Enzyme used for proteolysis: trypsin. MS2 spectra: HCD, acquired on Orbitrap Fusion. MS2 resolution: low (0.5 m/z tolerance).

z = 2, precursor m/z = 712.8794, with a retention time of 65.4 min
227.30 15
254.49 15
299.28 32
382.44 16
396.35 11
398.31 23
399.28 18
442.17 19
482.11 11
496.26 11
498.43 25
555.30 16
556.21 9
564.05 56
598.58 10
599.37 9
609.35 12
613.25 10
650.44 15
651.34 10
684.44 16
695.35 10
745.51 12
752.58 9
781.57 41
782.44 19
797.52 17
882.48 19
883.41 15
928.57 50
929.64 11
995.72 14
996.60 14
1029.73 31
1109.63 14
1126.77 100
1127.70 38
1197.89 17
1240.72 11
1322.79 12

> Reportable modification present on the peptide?
The answer is no.

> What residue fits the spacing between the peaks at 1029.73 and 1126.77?
The distance between the peaks is 97.04, which fits the residue mass of proline (P), 97.05.

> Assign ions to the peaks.
- y3 +HLI, 382.44
- y7, 781.57
- y8 +F, 928.57
- y9 +T, 1029.73
- y10 +P, 1126.77
- y10^2, 564.05
- y11 +N, 1240.72
- b3 +LAN, 299.28
- b4 +P, 396.35
- b9, 929.64
- y2-H2O, 227.30
- y10-NH3, 1109.63
- b7-NH3, 684.44
- y7 M+1, 782.44
- y10 M+1, 1127.70

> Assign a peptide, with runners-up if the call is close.
LANPTFGDLNHLI (near certain)

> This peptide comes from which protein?
Tubulin beta-4 chain (TUBB4, P24636), residues 217 to 229; number of other genes with the same peptide: 3.

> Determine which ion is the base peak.
The signal at m/z 1126.77 is annotated y10: the last 10 residues (PTFGDLNHLI), charge 1+.